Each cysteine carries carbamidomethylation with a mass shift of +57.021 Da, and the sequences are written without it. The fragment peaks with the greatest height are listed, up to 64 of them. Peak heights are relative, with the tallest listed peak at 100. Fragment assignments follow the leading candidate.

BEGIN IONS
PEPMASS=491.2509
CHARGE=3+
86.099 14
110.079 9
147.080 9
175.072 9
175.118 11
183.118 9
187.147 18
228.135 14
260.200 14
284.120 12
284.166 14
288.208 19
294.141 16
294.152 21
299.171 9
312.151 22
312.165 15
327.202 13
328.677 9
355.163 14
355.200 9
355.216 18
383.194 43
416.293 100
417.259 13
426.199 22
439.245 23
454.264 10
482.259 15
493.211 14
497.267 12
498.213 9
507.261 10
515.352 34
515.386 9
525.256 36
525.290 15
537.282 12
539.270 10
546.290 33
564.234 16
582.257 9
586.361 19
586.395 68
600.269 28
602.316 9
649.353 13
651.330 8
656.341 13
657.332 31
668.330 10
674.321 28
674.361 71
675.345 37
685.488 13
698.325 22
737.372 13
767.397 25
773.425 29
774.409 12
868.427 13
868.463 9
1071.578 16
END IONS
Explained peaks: y1 +R 175.12, y2 +L 288.21, y4 +EE 546.29, y5 +Q 674.36, y6 +V 773.43, y10 1071.58, y12++ +PE 649.35, b2 +SS 175.07, b7 600.27, y5-H2O 656.34, y5-NH3 657.33, y5-H2O++ 328.68, b7-H2O 582.26, a2 147.08, imm(L/I) 86.10
ID: SSPEGAAVVQEELR
Probability: 99%
Elemental formula: C61H102N18O24; Calculated mass: 1470.7314 Da; Precursor error: -0.4 ppm; Matched intensity: 26%; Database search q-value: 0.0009; Source protein: Nesprin-3 (SYNE3, Q6ZMZ3); Precursor neutral mass: 1470.731 Da

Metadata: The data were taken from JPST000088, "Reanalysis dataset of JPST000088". The sample was sourced from Homo sapiens. The proteins were cleaved with trypsin. Instrument of acquisition: TripleTOF 5600.